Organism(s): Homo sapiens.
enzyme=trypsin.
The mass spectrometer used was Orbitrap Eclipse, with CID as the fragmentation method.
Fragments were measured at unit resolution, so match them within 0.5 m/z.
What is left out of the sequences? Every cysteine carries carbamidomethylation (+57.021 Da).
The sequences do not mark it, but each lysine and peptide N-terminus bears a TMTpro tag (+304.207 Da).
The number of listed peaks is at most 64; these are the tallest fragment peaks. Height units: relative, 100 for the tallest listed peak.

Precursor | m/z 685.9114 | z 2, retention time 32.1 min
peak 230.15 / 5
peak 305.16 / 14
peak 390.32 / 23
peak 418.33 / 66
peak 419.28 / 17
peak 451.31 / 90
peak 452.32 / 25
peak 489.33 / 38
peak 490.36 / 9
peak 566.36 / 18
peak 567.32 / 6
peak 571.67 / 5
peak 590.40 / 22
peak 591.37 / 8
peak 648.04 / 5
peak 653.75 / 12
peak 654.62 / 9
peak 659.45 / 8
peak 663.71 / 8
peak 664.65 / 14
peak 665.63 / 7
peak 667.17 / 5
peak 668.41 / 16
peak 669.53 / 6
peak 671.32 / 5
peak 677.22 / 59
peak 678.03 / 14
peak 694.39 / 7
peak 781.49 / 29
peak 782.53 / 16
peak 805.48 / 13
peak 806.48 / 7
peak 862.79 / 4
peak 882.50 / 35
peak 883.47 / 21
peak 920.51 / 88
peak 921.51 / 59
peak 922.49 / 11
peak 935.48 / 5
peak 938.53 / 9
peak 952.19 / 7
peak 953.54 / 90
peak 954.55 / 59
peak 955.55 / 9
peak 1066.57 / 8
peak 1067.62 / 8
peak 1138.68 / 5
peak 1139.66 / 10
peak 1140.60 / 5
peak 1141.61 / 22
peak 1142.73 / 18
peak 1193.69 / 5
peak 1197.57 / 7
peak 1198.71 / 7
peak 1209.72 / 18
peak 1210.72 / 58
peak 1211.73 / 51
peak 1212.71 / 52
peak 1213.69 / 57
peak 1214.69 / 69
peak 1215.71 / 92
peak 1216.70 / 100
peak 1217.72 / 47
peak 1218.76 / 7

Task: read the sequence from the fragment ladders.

In neutral form, the 2+ precursor at m/z 685.9114 has a mass of 1369.808 Da.

y-ion series, C-terminus onward, starting at 19.018 (water plus a proton):
y1 451.31: +432.29 = K(+304.21)
y2 566.36: +115.05 = D
y3 694.39: +128.03 = Q
y4 781.49: +87.10 = S
y5 882.50: +101.01 = T
y6 953.54: +71.04 = A
From the last y ion to the intact peptide (MH+): 417.28 = L/I with the terminal +304.21

Start at 1.007 (a proton) and follow the b series from the N-terminus:
b1 418.33: +417.32 = L/I with the terminal +304.21
b2 489.33: +71.00 = A
b3 590.40: +101.07 = T
b5 805.48: +215.08 = possibly N + T, or Q + S
b6 920.51: +115.03 = D
Taking water and the last b ion from MH+ leaves 432.29 = K(+304.21)

The matched sequence, IATSQDK, has a theoretical mass of 1369.806 Da. The ladders do not distinguish L from I.

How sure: high
Assigned peaks: a1 (390.32); b1 (418.33); b1 iso1 (419.28); y1 (451.31); y1 iso1 (452.32); b2 (489.33); b2 iso1 (490.36); y2 (566.36); y2 iso1 (567.32); b3 (590.40); b3 iso1 (591.37); b4-H2O (659.45); p-H2O++ (677.22); y3 (694.39); y4 (781.49); y4 iso1 (782.53); b5 (805.48); b5 iso1 (806.48); y5 (882.50); y5 iso1 (883.47); b6 (920.51); b6 iso1 (921.51); y6-H2O (935.48); y6 (953.54); y6 iso1 (954.55)